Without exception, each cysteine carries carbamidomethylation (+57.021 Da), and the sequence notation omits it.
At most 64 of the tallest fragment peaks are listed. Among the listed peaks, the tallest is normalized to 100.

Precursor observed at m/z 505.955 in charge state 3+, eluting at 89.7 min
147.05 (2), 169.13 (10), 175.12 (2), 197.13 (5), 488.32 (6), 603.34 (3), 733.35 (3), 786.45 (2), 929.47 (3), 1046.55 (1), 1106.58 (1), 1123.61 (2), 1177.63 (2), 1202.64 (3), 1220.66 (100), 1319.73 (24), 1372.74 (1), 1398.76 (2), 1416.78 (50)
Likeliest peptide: VPVPNVSVVDLTVR and a sodium ion in place of a proton (+21.982 Da), position not fixed by the fragments [low]
Ion assignments:
y1: 175.12
y4: 488.32
y10: 1123.61
y11: 1220.66
y12: 1319.73
y13: 1416.78
b2: 197.13
y10-NH3: 1106.58
y11-H2O: 1202.64
a2: 169.13

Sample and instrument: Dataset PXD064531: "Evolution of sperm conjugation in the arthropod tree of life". Sample conditions: organism: Cuerna striata; material: spermatostyles (pooled from several males); extract: SDS-PAGE gel slice, in-gel tryptic digest; fraction: gel slice 3. The proteins had been digested by trypsin. Run on Orbitrap Fusion Lumos.